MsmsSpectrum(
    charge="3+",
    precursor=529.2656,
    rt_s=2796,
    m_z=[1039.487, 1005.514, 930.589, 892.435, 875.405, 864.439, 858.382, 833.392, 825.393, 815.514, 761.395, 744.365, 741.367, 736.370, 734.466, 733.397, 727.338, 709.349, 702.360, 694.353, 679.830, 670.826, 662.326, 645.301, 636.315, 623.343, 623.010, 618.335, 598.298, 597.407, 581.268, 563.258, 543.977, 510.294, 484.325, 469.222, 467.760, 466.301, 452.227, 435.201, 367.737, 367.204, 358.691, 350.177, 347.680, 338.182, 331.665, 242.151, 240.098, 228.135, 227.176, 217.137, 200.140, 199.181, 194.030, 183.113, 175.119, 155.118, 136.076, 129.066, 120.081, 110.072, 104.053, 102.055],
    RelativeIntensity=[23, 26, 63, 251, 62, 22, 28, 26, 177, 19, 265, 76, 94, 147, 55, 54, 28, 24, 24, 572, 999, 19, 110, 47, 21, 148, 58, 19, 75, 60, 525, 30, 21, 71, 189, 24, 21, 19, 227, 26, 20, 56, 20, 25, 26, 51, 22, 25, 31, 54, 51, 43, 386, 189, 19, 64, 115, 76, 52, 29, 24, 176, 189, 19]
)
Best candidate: NLYRDVMLENYR
Confidence: 0.80
Other candidates: NLYRN(deam)VMLENYR 0.10
More than one peptide fits the precursor and some of the fragments.
Fragment assignments (first sequence): 102.06: immonium E; 104.05: immonium M; 136.08: immonium Y; 175.12: y1+; 200.14: a2+; 228.14: b2+; 331.67: b5++; 338.18: y2+; 347.68: y5++; 435.20: y3-NH3+; 452.23: y3+; 563.26: y4-H2O+; 581.27: y4+; 598.30: y9++; 645.30: b5-NH3+; 662.33: b5+; 670.83: y10-H2O++; 679.83: y10++; 694.35: y5+; 733.40: a6+; 736.37: y11++; 744.37: b6-NH3+; 761.40: b6+; 825.39: y6+; 864.44: a7+; 875.41: b7-NH3+; 892.44: b7+; 1005.51: b8+; 1039.49: y8+

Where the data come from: The material is from Homo sapiens. Sample details: strain: U2OS; material: cells; method: Q Exactive HF; fraction: F4. The data were collected using HCD fragmentation.